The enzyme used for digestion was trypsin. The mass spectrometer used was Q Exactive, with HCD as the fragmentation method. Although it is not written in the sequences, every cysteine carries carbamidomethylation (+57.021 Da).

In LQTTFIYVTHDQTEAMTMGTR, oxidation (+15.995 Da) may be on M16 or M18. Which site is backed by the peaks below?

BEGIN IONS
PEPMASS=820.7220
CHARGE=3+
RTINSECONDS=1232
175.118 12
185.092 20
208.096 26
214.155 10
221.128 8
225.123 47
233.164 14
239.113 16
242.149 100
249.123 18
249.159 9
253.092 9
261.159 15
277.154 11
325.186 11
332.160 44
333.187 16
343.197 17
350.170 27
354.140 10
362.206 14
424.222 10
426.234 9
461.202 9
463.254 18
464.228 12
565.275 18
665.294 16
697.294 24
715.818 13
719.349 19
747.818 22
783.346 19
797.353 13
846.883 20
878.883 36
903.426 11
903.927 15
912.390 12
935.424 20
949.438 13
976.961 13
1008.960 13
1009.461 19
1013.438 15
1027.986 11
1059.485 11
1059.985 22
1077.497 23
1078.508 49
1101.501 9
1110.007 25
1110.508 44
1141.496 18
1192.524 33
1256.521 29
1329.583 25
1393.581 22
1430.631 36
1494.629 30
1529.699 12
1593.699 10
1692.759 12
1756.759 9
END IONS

The assignment to M16 agrees with y4 at 464.228 and y5 at 565.275, while the assignment to M18 does not. Modified at M16: LQTTFIYVTHDQTEAM[Oxidation]TMGTR.

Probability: 0.99
Peak labels: y1 at 175.118; a2 at 214.155; TF-28 internal at 221.128; b2-17 at 225.123; FI-28 internal at 233.164; TH internal at 239.113; b2 at 242.149; TF internal at 249.123; IY-28 internal at 249.159; HD internal at 253.092; FI internal at 261.159; IY internal at 277.154; b3-18 at 325.186; TTF-18 internal at 332.160; y3 at 333.187; b3 at 343.197; TTF internal at 350.170; THD internal at 354.140; TFI internal at 362.206; FIY internal at 424.222; b4-18 at 426.234; TTFI internal at 463.254; y4 at 464.228; y5 at 565.275; y12-64^2+ at 665.294; y12^2+ at 697.294; y13-64^2+ at 715.818; y7-64 at 719.349; y13^2+ at 747.818; y7 at 783.346; y14^2+ at 797.353; y15-64^2+ at 846.883; y15^2+ at 878.883; y16-64^2+ at 903.426; y16-64^2+ M+1 at 903.927; y8 at 912.390; y16^2+ at 935.424; y9-64 at 949.438; y17-64^2+ at 976.961; y17^2+ at 1008.960; y17^2+ M+1 at 1009.461; y9 at 1013.438; y18^2+ at 1059.485; y18^2+ M+1 at 1059.985; y10-64 at 1077.497; y19-17^2+ at 1101.501; y19^2+ at 1110.007; y19^2+ M+1 at 1110.508; y10 at 1141.496; y11-64 at 1192.524; y11 at 1256.521; y12-64 at 1329.583; y12 at 1393.581; y13-64 at 1430.631; y13 at 1494.629; y14-64 at 1529.699; y14 at 1593.699; y15-64 at 1692.759; y15 at 1756.759